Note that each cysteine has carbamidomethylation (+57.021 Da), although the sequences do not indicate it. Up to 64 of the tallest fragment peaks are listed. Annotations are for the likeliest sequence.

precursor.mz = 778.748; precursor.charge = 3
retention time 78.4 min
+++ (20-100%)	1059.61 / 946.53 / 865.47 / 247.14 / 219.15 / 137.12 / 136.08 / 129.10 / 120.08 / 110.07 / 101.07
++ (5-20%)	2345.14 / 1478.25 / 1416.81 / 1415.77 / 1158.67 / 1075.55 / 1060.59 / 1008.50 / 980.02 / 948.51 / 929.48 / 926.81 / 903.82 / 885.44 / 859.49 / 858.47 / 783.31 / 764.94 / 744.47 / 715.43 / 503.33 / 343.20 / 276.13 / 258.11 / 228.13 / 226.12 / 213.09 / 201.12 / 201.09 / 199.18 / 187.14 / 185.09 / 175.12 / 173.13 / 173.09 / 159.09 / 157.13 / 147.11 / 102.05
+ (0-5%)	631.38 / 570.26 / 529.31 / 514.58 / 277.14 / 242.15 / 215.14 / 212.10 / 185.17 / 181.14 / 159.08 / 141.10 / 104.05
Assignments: y1 +R at 175.12; y4 +SKL at 503.33; y5 +Q at 631.38; y6 +L at 744.47; y7 +D at 859.49; y8 +S at 946.53; y9 +I at 1059.61; y10 +V at 1158.67; y12 +QE at 1415.77; y13(2+) +L at 764.94; y16(2+) +EAE at 929.48; y17(2+) +T at 980.02; b2 +VF at 247.14; a2 at 219.15; imm Q at 101.07; imm E at 102.05; imm F at 120.08
Assignment: VFQTEAELQEVISDLQSKLR selected as M+1 (85%); something else (15%)
Formula: C102H169N27O35
Calculated mass: 2332.2274 Da
Share of listed intensity explained: 46%
Bonds covered: 13 of 19
Order not fixed by the main ion series: V1-F2, E5-E7, Q9-E10, S17-L19

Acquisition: The sample under study is from Homo sapiens. Digest: trypsin. The spectra were recorded with HCD fragmentation.